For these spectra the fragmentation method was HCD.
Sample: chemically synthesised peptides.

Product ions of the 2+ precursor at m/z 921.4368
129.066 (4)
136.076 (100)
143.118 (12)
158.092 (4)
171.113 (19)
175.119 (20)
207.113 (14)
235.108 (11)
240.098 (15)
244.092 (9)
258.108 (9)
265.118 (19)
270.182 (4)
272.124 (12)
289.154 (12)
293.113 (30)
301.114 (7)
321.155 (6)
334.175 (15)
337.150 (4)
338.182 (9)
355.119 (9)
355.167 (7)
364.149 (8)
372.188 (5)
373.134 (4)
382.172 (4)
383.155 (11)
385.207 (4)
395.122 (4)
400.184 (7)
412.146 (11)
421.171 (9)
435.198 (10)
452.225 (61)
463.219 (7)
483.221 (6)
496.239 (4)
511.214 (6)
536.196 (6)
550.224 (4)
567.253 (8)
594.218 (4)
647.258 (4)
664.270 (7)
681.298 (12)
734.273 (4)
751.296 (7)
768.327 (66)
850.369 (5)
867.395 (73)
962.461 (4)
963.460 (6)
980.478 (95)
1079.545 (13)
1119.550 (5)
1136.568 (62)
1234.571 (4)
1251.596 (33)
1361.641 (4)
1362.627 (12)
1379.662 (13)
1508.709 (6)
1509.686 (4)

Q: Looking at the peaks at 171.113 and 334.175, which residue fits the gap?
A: The observed gap, 163.062, agrees with the residue mass of tyrosine (Y), 163.063.

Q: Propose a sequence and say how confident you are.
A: VAYEQDGVIVSNDNYR
Confidence in the match: secure, 99%

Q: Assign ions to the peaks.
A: 136.08 (imm Y); 143.12 (a2); 158.09 (y1-NH3); 171.11 (b2); 175.12 (y1); 207.11 (AY-CO internal); 235.11 (AY internal); 240.10 (EQ-H2O internal); 244.09 (QD internal); 258.11 (EQ internal); 265.12 (YE-CO internal); 270.18 (GVI internal); 272.12 (DGV internal); 293.11 (YE internal); 301.11 (QDG internal); 321.16 (y2-NH3); 334.18 (b3); 338.18 (y2); 364.15 (AYE internal); 373.13 (EQD internal); 385.21 (DGVI internal); 400.18 (QDGV internal); 421.17 (YEQ internal); 435.20 (y3-NH3); 452.23 (y3); 463.22 (b4); 536.20 (YEQD internal); 550.22 (y4-NH3); 567.25 (y4); 664.27 (y5-NH3); 681.30 (y5); 751.30 (y6-NH3); 768.33 (y6); 850.37 (y7-NH3); 867.40 (y7); 962.46 (y8-H2O); 963.46 (y8-NH3); 980.48 (y8); 1079.55 (y9); 1119.55 (y10-NH3); 1136.57 (y10); 1234.57 (y11-NH3); 1251.60 (y11); 1361.64 (y12-H2O); 1362.63 (y12-NH3); 1379.66 (y12); 1508.71 (y13)

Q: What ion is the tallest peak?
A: Assignment for m/z 136.076: imm Y, i.e. the immonium ion of tyrosine.